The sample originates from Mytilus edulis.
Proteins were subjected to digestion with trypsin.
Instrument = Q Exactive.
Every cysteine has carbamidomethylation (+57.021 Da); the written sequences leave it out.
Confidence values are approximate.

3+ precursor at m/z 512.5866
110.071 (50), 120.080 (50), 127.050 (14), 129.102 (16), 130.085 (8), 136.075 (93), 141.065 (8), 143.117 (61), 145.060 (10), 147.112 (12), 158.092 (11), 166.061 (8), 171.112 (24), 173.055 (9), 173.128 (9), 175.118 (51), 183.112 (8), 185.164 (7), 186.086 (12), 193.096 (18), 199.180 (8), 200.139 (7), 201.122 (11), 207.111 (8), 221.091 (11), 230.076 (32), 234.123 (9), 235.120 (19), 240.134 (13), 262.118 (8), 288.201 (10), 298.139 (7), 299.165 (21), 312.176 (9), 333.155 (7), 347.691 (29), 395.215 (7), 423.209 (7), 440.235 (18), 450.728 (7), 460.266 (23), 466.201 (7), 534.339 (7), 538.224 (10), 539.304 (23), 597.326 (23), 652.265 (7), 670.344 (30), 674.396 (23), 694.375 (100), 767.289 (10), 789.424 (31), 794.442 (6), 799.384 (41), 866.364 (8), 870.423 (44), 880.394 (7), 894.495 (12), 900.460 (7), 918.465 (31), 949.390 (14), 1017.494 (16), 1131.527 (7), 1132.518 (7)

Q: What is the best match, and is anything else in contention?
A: LGYANFAEMVQHR (0.99)

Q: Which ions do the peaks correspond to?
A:
mz,ion
110.071,imm(H)
120.080,imm(F)
136.075,imm(Y)
143.117,a2
158.092,y1-17
171.112,b2
175.118,y1
186.086,internal AN
193.096,internal GY-28
221.091,internal GY
234.123,internal NF-28
262.118,internal NF
312.176,y2
333.155,internal ANF
423.209,y3-17
440.235,y3
539.304,y4
670.344,y5
799.384,y6
870.423,y7
1017.494,y8
1131.527,y9

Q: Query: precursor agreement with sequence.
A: Calculation gives m/z 512.5856, hence an error of +1.9 ppm.

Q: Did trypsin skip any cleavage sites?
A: No missed sites.